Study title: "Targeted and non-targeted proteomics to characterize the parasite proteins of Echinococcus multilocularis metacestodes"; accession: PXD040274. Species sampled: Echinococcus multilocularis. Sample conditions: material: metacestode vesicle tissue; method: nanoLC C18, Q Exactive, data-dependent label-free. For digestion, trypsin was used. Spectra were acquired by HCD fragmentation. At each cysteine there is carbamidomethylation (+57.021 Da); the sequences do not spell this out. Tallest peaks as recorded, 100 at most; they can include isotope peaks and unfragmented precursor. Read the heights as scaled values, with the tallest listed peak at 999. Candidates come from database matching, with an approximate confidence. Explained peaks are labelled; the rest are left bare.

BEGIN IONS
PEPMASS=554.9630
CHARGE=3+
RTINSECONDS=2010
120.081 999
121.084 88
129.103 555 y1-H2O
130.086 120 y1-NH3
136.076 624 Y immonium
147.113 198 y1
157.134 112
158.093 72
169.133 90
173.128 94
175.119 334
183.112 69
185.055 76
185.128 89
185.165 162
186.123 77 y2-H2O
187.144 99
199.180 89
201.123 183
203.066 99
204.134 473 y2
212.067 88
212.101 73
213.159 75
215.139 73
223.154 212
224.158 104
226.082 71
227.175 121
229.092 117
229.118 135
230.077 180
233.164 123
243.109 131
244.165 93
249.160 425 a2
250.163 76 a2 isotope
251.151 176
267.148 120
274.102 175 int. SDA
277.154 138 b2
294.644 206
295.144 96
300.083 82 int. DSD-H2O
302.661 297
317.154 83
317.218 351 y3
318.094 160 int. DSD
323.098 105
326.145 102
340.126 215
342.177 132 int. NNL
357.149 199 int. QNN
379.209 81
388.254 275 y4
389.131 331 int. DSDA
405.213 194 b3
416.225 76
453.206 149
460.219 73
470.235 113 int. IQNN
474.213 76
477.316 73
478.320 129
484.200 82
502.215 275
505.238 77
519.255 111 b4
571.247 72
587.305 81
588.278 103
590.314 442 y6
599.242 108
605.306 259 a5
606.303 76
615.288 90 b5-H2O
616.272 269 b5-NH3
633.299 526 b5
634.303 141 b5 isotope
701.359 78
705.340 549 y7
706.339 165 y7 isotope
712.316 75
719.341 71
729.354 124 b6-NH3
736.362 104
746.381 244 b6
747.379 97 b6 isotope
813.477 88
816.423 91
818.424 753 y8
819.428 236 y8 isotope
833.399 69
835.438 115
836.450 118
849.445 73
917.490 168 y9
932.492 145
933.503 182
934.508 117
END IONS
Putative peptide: YIQNNLVLDSDALGK
P(correct): 0.99
PTMs: none
Elemental formula: C73H119N19O25
Theoretical neutral mass: 1661.8625 Da
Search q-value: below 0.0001
Species: Echinococcus multilocularis